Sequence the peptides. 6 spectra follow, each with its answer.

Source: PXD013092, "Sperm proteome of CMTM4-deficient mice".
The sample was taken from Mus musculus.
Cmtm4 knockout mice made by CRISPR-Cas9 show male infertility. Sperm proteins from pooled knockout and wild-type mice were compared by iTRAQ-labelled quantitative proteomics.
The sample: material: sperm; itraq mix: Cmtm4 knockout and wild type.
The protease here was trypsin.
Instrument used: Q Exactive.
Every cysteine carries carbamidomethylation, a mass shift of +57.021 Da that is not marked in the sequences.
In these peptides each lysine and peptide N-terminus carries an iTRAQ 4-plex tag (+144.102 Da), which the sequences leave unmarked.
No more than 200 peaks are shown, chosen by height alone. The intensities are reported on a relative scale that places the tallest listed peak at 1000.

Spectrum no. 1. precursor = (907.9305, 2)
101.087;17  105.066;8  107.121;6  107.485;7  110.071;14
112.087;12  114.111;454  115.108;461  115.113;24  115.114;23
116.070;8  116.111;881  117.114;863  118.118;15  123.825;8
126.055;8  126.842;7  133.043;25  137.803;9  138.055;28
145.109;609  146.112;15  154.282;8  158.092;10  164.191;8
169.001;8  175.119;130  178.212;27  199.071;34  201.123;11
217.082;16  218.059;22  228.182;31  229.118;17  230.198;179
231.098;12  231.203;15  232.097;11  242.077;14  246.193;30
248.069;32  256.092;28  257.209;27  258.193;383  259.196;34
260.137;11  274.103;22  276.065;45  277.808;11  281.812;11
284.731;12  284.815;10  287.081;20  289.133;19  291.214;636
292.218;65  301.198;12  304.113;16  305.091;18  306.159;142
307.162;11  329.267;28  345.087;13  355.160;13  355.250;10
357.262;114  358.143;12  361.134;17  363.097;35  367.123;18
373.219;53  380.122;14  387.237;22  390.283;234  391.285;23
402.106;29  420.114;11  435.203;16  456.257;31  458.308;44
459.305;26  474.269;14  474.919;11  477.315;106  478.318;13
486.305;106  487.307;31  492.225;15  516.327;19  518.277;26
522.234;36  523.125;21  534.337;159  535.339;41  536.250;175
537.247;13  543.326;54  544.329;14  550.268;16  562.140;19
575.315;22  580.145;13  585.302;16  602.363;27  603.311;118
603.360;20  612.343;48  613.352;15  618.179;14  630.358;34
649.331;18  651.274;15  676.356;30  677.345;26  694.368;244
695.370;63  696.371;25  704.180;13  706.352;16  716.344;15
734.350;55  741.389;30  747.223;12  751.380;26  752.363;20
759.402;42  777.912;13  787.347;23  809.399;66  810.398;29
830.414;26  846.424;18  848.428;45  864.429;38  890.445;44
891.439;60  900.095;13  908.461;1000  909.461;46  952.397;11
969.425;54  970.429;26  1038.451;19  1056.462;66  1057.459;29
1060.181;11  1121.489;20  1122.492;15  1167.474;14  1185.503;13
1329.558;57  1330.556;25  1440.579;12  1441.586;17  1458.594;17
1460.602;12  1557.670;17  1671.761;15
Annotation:
- y1 +K, 291.214
- y2 +V, 390.283
- y3 +S, 477.315
- y4 +G, 534.337
- y5 +C, 694.368
- y6 +D, 809.399
- y7 +C, 969.425
- y8 +S, 1056.462
- y9 +E, 1185.503
- y11 +GS, 1329.558
- y12 +E, 1458.594
- y13 +V, 1557.670
- b1 +I, 258.193
- b2 +V, 357.262
- b3 +E, 486.305
- b4 +G, 543.326
- b5 +S, 630.358
- b6 +E, 759.402
- b9 +SCD, 1121.489
- y3-H2O, 459.305
- y4-H2O, 516.327
- y5-H2O, 676.356
- y5-NH3, 677.345
- y7-NH3, 952.397
- y8-H2O, 1038.451
- y12-H2O, 1440.579
- b5-H2O, 612.343
- b6-H2O, 741.389
- a1, 230.198
- a2, 329.267
- a3, 458.308
- a5, 602.363
- int. SE-H2O, 199.071
- int. VE-CO, 201.123
- int. SE, 217.082
- int. CG, 218.059
- int. VE, 229.118
- int. SC, 248.069
- int. EGS-H2O, 256.092
- int. EGS, 274.103
- int. CD, 276.065
- int. CGS-H2O, 287.081
- int. SES, 304.113
- int. CGS, 305.091
- int. SCD-H2O, 345.087
- int. GSES, 361.134
- int. SCD, 363.097
- int. SCDC, 523.125
- imm. C(cam), 133.043
- intact tag, 145.109
- reporter, 114.111
- reporter, 115.108
- reporter, 115.113
- reporter, 115.114
- reporter, 116.111
- reporter, 117.114
- reporter 13C, 118.118
- intact tag 13C, 146.112
- a1 13C, 231.203
- b1 13C, 259.196
- y1 13C, 292.218
- y2 13C, 391.285
- y3 13C, 478.318
- b3 13C, 487.307
- y4 13C, 535.339
- b4 13C, 544.329
- b5-H2O 13C, 613.352
- y5 13C, 695.370
- y5 13C2, 696.371
- y6 13C, 810.398
- y7 13C, 970.429
- y8 13C, 1057.459
- b9 13C, 1122.492
- y11 13C, 1330.556
- y12-H2O 13C, 1441.586
Top candidate: IVEGSESCDCGSVK (0.99)
PTMs: only the fixed ones
Elemental formula: C67[13C]6H123N19[15N]2O28S2
Calculated monoisotopic mass: 1813.8430 Da
From protein: Predicted gene 4787 (Gm4787, B2RUD9)
Protein's organism: Mus musculus

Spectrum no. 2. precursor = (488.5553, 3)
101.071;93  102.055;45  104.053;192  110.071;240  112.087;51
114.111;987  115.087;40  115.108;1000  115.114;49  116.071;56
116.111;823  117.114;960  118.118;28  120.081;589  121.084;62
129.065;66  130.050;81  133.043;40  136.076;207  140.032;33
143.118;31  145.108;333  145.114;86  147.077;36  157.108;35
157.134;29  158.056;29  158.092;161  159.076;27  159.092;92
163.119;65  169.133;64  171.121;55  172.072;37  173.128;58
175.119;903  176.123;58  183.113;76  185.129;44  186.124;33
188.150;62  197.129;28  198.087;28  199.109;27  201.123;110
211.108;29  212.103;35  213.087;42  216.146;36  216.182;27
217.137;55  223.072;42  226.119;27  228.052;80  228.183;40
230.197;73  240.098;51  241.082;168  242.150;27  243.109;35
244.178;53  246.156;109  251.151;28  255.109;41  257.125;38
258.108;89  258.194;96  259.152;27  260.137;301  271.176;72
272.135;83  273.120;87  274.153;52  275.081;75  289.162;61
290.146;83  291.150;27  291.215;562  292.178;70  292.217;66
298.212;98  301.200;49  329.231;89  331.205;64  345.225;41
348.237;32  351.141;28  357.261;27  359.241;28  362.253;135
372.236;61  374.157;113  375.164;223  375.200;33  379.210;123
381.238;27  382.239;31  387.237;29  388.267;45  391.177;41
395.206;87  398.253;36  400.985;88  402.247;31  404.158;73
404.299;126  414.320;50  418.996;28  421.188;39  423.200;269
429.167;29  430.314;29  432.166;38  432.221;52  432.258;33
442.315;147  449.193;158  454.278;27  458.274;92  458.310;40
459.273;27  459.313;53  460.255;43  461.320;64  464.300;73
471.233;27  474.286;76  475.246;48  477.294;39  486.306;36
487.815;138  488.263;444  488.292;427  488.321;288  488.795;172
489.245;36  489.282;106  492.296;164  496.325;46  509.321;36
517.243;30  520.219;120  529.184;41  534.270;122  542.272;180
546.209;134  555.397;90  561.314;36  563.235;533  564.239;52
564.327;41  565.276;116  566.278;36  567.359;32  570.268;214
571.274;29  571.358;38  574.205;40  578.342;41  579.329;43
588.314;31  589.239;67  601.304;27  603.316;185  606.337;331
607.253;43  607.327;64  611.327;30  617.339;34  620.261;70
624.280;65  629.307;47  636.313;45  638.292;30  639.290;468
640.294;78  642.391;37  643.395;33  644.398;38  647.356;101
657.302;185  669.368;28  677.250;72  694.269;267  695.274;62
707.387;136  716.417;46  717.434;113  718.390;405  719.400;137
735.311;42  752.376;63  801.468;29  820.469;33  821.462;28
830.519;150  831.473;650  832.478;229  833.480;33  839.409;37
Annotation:
- y1 +R, 175.119
- y2 +N, 289.162
- y3 +C, 449.193
- y4 +N, 563.235
- b1 +D, 260.137
- b2 +Y, 423.200
- b3 +F, 570.268
- b4 +S, 657.302
- y1-H2O, 157.108
- y1-NH3, 158.092
- y2-NH3, 272.135
- y3-NH3, 432.166
- y4-NH3, 546.209
- y5-NH3, 677.250
- b4-H2O, 639.290
- b5-H2O, 752.376
- a2, 395.206
- a3, 542.272
- a4, 629.307
- imm. M, 104.053
- imm. R-NH3, 112.087
- imm. F, 120.081
- imm. C(cam), 133.043
- imm. Y, 136.076
- intact tag, 145.108
- reporter, 114.111
- reporter, 115.108
- reporter, 115.114
- reporter, 116.111
- reporter, 117.114
- reporter 13C, 118.118
- imm. F 13C, 121.084
- y1 13C, 176.123
- y4 13C, 564.239
- b3 13C, 571.274
- b4-H2O 13C, 640.294
Top candidate: DYFSLMNCNR (0.99)
PTMs: only the fixed ones
Elemental formula: C59[13C]3H94N17[15N]O19S2
Calculated monoisotopic mass: 1462.6455 Da
From protein: Iron-sulfur cluster co-chaperone protein HscB (Hscb, Q8K3A0)
Protein's organism: Mus musculus

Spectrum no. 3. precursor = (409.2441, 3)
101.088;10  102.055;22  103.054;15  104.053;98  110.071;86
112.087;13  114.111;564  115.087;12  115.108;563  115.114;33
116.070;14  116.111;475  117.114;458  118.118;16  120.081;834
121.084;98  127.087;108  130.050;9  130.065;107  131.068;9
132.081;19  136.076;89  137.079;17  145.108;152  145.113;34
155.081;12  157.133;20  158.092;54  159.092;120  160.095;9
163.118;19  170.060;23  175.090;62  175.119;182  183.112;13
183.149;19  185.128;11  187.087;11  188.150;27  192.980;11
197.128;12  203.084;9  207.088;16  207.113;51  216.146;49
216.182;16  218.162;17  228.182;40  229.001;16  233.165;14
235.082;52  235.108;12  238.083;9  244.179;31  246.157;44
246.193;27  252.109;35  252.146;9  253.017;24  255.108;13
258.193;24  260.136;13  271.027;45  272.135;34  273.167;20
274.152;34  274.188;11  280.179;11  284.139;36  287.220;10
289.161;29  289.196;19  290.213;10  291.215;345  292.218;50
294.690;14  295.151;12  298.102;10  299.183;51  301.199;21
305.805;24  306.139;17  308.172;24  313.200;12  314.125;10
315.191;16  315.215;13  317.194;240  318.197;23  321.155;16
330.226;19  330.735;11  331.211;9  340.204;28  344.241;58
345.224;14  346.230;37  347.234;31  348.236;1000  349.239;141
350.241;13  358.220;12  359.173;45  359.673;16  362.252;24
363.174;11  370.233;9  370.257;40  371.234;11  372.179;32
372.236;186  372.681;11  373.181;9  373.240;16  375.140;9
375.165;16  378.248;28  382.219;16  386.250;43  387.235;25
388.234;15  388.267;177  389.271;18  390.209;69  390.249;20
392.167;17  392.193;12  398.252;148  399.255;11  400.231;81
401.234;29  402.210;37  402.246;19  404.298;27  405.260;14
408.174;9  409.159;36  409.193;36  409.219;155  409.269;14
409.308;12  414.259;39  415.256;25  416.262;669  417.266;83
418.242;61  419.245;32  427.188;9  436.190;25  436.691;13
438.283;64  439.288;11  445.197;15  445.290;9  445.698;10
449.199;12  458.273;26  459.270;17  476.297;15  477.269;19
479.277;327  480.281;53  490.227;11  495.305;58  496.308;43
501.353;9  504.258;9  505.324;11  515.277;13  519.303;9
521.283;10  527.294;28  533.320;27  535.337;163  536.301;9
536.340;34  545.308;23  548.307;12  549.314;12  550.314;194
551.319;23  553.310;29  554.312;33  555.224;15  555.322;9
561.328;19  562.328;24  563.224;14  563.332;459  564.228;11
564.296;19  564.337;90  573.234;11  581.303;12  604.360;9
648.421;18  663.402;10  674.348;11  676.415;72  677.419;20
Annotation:
- y1 +K, 291.215
- y2 +G, 348.236
- y3 +M, 479.277
- y4 +A, 550.314
- y5 +L, 663.402
- b1 +A, 216.146
- b2 +T, 317.194
- b3 +V, 416.262
- b4 +F, 563.332
- b5 +L, 676.415
- y1-NH3, 274.188
- y2-H2O, 330.226
- y2-NH3, 331.211
- b2-H2O, 299.183
- b3-H2O, 398.252
- a1, 188.150
- a2, 289.196
- a3, 388.267
- a4, 535.337
- a5, 648.421
- int. LA-CO, 157.133
- int. AM-CO, 175.090
- int. LA, 185.128
- int. AM, 203.084
- imm. M, 104.053
- imm. F, 120.081
- intact tag, 145.108
- reporter, 114.111
- reporter, 115.108
- reporter, 115.114
- reporter, 116.111
- reporter, 117.114
- reporter 13C, 118.118
- imm. F 13C, 121.084
- y1 13C, 292.218
- b2 13C, 318.197
- y2 13C, 349.239
- y2 13C2, 350.241
- a3 13C, 389.271
- b3-H2O 13C, 399.255
- b3 13C, 417.266
- y3 13C, 480.281
- a4 13C, 536.340
- y4 13C, 551.319
- b4 13C, 564.337
- b5 13C, 677.419
Top candidate: ATVFLAMGK (0.99)
PTMs: only the fixed ones
Elemental formula: C51[13C]6H96N12[15N]2O13S
Calculated monoisotopic mass: 1224.7144 Da
From protein: DnaJ homolog subfamily C member 3 (Dnajc3, Q91YW3)
Protein's organism: Mus musculus

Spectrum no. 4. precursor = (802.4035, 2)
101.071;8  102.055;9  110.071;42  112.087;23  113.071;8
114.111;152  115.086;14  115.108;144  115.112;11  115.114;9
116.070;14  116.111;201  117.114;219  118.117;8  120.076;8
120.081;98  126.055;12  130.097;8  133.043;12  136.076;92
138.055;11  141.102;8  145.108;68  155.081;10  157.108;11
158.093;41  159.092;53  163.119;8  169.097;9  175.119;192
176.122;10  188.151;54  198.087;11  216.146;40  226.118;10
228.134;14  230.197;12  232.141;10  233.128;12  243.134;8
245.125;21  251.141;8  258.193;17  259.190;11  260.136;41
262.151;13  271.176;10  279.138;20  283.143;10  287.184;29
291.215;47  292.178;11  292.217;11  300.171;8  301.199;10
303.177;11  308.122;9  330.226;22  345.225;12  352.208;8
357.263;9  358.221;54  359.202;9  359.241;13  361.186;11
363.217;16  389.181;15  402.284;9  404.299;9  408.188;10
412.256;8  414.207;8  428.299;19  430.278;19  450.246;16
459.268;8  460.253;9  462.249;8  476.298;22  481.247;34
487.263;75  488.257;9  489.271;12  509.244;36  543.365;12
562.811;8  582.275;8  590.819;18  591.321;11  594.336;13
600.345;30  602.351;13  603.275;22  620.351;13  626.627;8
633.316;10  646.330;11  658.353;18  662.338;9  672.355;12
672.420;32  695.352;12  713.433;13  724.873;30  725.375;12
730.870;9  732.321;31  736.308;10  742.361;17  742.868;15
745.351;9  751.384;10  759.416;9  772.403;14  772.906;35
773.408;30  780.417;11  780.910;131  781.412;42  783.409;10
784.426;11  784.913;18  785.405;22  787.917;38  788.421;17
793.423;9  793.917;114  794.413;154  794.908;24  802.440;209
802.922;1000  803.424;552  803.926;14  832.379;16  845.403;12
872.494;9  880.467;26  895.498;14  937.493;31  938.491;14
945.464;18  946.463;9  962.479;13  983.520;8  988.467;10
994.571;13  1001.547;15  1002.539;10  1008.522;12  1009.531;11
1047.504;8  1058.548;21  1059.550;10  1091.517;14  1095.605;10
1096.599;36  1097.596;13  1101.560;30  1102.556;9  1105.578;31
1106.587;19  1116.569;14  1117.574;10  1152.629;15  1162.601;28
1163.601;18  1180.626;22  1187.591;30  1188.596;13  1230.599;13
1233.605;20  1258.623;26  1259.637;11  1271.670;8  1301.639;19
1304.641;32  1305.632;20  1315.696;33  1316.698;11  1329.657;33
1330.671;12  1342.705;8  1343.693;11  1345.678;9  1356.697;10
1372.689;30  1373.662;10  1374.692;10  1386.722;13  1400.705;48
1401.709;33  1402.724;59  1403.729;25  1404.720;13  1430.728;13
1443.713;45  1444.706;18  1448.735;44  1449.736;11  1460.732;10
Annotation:
- y1 +R, 175.119
- y3 +GE, 361.186
- y4 +V, 460.253
- y5 +W, 646.330
- y6 +L, 759.416
- y7 +I, 872.494
- y8 +E, 1001.547
- y9 +D, 1116.569
- b1 +D, 260.136
- b2 +V, 359.202
- b4 +ED, 603.275
- b5 +E, 732.321
- b6 +I, 845.403
- y1-H2O, 157.108
- y1-NH3, 158.093
- y8-H2O, 983.520
- a1, 232.141
- imm. E, 102.055
- imm. R-NH3, 112.087
- imm. W, 159.092
- intact tag, 145.108
- reporter, 114.111
- reporter, 115.108
- reporter, 115.112
- reporter, 115.114
- reporter, 116.111
- reporter, 117.114
- reporter 13C, 118.117
- y1 13C, 176.122
- y9 13C, 1117.574
Top candidate: DVEDEILWVGER (0.90)
PTMs: only the fixed ones
Elemental formula: C68[13C]3H110N17[15N]O24
Calculated monoisotopic mass: 1602.8011 Da
From protein: Spectrin beta chain, non-erythrocytic 1 (Sptbn1, Q62261)
Protein's organism: Mus musculus

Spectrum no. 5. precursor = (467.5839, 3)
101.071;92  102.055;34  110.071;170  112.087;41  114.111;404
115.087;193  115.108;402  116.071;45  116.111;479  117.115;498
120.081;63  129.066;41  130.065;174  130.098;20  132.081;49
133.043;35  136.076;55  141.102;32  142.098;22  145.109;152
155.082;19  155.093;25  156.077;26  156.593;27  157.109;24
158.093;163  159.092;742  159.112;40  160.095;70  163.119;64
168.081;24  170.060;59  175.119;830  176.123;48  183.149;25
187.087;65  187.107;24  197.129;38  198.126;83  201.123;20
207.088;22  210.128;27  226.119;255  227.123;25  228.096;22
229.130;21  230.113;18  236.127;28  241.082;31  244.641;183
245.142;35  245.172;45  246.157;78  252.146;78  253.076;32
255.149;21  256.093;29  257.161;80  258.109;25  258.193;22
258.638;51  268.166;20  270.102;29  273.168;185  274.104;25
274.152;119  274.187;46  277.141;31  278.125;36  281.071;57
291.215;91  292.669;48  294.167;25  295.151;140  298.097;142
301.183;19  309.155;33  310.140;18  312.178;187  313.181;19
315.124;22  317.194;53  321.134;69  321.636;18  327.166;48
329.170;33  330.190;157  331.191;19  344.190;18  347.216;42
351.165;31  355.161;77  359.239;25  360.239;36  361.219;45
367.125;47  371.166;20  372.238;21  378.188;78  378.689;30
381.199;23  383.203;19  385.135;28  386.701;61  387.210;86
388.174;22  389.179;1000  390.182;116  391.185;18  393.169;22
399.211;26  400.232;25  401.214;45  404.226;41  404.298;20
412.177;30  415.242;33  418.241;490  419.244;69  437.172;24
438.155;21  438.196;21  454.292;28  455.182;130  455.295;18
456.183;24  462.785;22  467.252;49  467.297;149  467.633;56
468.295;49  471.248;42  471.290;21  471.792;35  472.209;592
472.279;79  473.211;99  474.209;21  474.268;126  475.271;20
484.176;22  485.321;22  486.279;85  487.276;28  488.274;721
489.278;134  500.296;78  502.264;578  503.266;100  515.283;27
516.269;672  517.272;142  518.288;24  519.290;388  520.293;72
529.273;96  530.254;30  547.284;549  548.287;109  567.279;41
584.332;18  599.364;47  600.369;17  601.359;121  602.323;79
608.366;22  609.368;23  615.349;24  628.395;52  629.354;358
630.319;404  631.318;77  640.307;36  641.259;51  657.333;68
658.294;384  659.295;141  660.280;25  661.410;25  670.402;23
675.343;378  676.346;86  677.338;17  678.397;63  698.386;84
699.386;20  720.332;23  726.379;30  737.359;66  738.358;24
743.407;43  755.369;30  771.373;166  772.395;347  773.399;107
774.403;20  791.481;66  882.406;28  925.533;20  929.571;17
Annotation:
- y1 +R, 175.119
- y2 +V, 274.187
- y3 +S, 361.219
- y4 +G, 418.241
- y5 +E, 547.284
- y6 +Q, 675.343
- y7 +P, 772.395
- y7(2+), 386.701
- b1 +Q, 273.168
- b2 +G, 330.190
- b3 +W, 516.269
- b4 +L, 629.354
- y1-H2O, 157.109
- y1-NH3, 158.093
- y2-NH3, 257.161
- y3-NH3, 344.190
- y4-H2O, 400.232
- y4-NH3, 401.214
- y5-H2O, 529.273
- y5-NH3, 530.254
- y6-H2O, 657.333
- y6-H2O(2+), 329.170
- y7-NH3, 755.369
- y7-NH3(2+), 378.188
- b2-H2O, 312.178
- a1, 245.172
- a3, 488.274
- a4, 601.359
- int. SV-CO, 159.112
- int. SV, 187.107
- int. PQ, 226.119
- int. QE-CO, 230.113
- int. EGS-H2O, 256.093
- int. QE, 258.109
- int. EGS, 274.104
- int. PQE, 355.161
- imm. Q, 101.071
- imm. E, 102.055
- imm. R-NH3, 112.087
- imm. W, 159.092
- intact tag, 145.109
- reporter, 114.111
- reporter, 115.108
- reporter, 116.111
- reporter, 117.115
- imm. W 13C, 160.095
- y1 13C, 176.123
- int. PQ 13C, 227.123
- b2-H2O 13C, 313.181
- b2 13C, 331.191
- y7-NH3(2+) 13C, 378.689
- y4 13C, 419.244
- a3 13C, 489.278
- b3 13C, 517.272
- y5 13C, 548.287
- y6 13C, 676.346
- y7 13C, 773.399
- y7 13C2, 774.403
Top candidate: QGWLPQEGSVR (0.99)
PTMs: only the fixed ones
Elemental formula: C59[13C]3H97N18[15N]O18
Calculated monoisotopic mass: 1399.7330 Da
From protein: Protein SPATA31F3 (Spata31f3, Q80YD3)
Protein's organism: Mus musculus

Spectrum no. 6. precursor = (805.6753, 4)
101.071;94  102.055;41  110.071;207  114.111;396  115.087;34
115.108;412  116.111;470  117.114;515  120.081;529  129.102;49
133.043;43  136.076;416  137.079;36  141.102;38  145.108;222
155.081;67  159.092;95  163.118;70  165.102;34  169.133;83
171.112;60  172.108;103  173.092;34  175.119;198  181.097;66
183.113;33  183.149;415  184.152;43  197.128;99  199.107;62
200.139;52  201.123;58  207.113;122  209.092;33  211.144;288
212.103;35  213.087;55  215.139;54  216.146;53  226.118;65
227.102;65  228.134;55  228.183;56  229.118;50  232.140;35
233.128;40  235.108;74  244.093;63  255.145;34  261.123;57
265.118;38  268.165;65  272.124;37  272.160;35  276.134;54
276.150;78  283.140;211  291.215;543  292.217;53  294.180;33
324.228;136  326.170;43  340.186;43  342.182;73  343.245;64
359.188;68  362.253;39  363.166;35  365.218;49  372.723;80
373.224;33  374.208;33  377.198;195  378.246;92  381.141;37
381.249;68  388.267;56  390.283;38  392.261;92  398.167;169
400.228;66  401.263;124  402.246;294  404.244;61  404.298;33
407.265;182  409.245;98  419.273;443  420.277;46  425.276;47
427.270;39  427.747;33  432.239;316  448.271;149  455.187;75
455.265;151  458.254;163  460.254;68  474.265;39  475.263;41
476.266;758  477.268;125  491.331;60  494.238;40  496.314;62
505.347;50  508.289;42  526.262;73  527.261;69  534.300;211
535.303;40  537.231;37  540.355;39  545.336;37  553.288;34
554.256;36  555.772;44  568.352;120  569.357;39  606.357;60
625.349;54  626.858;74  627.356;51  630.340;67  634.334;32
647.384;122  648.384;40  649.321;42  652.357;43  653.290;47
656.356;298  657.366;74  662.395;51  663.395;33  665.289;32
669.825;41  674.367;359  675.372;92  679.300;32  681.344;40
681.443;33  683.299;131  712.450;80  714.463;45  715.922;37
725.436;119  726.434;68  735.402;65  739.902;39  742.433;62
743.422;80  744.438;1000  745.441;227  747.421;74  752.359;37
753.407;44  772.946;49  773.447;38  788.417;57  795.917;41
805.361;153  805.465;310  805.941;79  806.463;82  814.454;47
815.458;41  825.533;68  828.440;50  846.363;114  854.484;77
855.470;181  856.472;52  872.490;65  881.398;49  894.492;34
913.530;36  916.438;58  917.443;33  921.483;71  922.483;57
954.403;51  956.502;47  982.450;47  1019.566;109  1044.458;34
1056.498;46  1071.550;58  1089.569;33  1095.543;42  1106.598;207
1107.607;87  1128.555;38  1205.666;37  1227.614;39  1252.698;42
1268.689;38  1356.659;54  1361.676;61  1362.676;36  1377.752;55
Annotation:
- y1 +K, 291.215
- y2 +Q, 419.273
- y3 +D, 534.300
- y4 +L, 647.384
- y5 +P, 744.438
- y5(2+), 372.723
- y6 +Q, 872.490
- y7 +F, 1019.566
- y8 +S, 1106.598
- y9 +V, 1205.666
- y11 +TA, 1377.752
- b1 +M, 276.150
- b2 +T, 377.198
- b3 +V, 476.266
- b5 +PT, 674.367
- b7 +PG, 828.440
- b8 +Q, 956.502
- b10 +DG, 1128.555
- b11 +V, 1227.614
- b12 +E, 1356.659
- y2-H2O, 401.263
- y2-NH3, 402.246
- y6-H2O, 854.484
- y6-NH3, 855.470
- y6-H2O(2+), 427.747
- y8-NH3, 1089.569
- y10-NH3(2+), 630.340
- b2-H2O, 359.188
- b3-H2O, 458.254
- b5-H2O, 656.356
- b6-H2O, 753.407
- a3, 448.271
- int. PG, 155.081
- int. VP-CO, 169.133
- int. AV, 171.112
- int. TA, 173.092
- int. PT-H2O, 181.097
- int. TV-H2O, 183.113
- int. PI-CO, 183.149
- int. VP, 197.128
- int. PT, 199.107
- int. TV, 201.123
- int. SF-CO, 207.113
- int. PI, 211.144
- int. LT, 215.139
- int. QP, 226.118
- int. VE, 229.118
- int. YP-CO, 233.128
- int. SF, 235.108
- int. QD, 244.093
- int. YP, 261.123
- int. DGV, 272.124
- int. TAV, 272.160
- int. FQ, 276.134
- int. PGQ, 283.140
- int. PIL, 324.228
- int. PLD, 326.170
- int. SFQ, 363.166
- int. YPI, 374.208
- int. PGQD, 398.167
- int. PILT, 425.276
- int. PGQDG, 455.187
- int. PILTA, 496.314
- int. PGQDGV, 554.256
- imm. Q, 101.071
- imm. E, 102.055
- imm. F, 120.081
- imm. Y, 136.076
- intact tag, 145.108
- reporter, 114.111
- reporter, 115.108
- reporter, 116.111
- reporter, 117.114
- imm. Y 13C, 137.079
- int. PI-CO 13C, 184.152
- y1 13C, 292.217
- y5(2+) 13C, 373.224
- y2 13C, 420.277
- b3 13C, 477.268
- y3 13C, 535.303
- y4 13C, 648.384
- b5 13C, 675.372
- y5 13C, 745.441
- y6-NH3 13C, 856.472
- y8 13C, 1107.607
Top candidate: MTVPTPGQDGVEYPILTAVSFQPLDQK (0.99)
PTMs: only the fixed ones
Elemental formula: C140[13C]6H231N33[15N]2O44S
Calculated monoisotopic mass: 3218.6777 Da
From protein: Leucine rich repeat containing 37A (Lrrc37a, B1AWG4)
Protein's organism: Mus musculus